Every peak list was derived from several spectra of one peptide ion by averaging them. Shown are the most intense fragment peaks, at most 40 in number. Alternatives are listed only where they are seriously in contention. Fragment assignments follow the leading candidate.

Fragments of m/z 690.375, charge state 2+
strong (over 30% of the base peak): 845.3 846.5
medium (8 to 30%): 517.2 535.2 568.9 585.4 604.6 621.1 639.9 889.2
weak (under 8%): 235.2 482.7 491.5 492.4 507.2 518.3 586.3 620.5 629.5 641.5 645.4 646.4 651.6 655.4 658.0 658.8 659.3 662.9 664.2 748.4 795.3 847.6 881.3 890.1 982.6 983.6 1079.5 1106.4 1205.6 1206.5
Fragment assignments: 585.4: y_5, 748.4: y_6, 845.3: y_7, 982.6: y_8, 1079.5: y_9, 568.9: y_10++, 604.6: y_11++, 639.9: y_12++, 535.2: b_6, 795.3: b_8, 1106.4: b_11, 1205.6: b_12, 517.2: b_6-H2O, 507.2: a_6, 518.3: b_6-H2O M+1, 586.3: y_5 M+1, 983.6: y_8 M+1, 1206.5: b_12 M+1
Top hit: TAAGPHPYPTIVR [0.99]
Modifications: none
Calculated monoisotopic mass: 1378.7357 Da
Explained intensity: 60%
Backbone bonds with an ion: 10 of 12
Protein's organism: Escherichia coli
Residues the ladder does not order: P9-I11

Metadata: Sample from Escherichia coli. Acquired with CID fragmentation. Fragment m/z values are accurate only to about 0.5.